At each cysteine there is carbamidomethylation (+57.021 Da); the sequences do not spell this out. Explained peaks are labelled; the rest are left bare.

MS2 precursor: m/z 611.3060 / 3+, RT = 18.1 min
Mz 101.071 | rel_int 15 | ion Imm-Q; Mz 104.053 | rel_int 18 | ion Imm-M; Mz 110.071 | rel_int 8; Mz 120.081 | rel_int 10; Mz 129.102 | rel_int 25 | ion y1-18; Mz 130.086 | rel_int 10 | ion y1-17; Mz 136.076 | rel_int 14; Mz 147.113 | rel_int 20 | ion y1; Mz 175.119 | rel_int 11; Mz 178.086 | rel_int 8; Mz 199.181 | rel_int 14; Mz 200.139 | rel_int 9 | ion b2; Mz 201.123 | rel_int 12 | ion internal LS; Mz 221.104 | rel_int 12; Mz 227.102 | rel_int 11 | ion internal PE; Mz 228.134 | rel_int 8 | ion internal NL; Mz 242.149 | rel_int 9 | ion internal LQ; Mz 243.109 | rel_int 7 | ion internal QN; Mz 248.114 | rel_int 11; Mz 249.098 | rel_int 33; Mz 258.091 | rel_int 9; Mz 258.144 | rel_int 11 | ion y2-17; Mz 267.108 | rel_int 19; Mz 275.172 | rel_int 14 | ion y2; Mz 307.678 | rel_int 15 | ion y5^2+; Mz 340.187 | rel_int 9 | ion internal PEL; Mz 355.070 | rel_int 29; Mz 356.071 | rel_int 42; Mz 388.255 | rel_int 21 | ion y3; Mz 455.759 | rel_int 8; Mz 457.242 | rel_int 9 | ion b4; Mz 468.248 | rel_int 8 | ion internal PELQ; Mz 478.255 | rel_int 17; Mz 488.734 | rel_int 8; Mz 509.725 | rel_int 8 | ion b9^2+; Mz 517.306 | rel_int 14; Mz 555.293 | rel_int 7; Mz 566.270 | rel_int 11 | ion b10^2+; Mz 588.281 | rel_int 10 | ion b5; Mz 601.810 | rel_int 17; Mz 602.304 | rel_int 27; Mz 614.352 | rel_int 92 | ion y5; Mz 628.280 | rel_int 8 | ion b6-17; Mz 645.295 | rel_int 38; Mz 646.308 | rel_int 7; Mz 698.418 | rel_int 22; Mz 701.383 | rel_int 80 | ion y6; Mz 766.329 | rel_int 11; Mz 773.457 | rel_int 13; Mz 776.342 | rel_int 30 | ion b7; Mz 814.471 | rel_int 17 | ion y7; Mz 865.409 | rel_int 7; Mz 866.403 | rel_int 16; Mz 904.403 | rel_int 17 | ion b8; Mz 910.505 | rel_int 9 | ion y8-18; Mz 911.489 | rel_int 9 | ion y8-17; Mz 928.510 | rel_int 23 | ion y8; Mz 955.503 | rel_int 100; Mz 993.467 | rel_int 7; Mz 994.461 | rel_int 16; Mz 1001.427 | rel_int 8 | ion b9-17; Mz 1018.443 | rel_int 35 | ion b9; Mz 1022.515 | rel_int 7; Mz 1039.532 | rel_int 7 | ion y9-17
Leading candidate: KAEQMGMQNLSPELQK 99%
Mods: none
Molecular formula: C76H130N22O26S2
Error: -0.3 ppm
Intensity explained: 51%
Bond coverage: 11 of 15
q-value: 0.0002
Protein match: Sec-independent protein translocase protein TatB (tatB, P57063)
Location: 65-80
Observed mass: 1830.896 Da
Order not shown by the fragments: K1-A2, E3-Q4, G6-M7, P12-E13

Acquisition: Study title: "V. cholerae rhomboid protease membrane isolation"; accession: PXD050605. Origin (species): Vibrio cholerae O1 biovar El Tor str. N16961. Sample details: strain: N16961; material: membrane fraction; fraction: gel band 10. Digestion was done with trypsin. The experiment used Orbitrap Fusion Lumos as its mass spectrometer.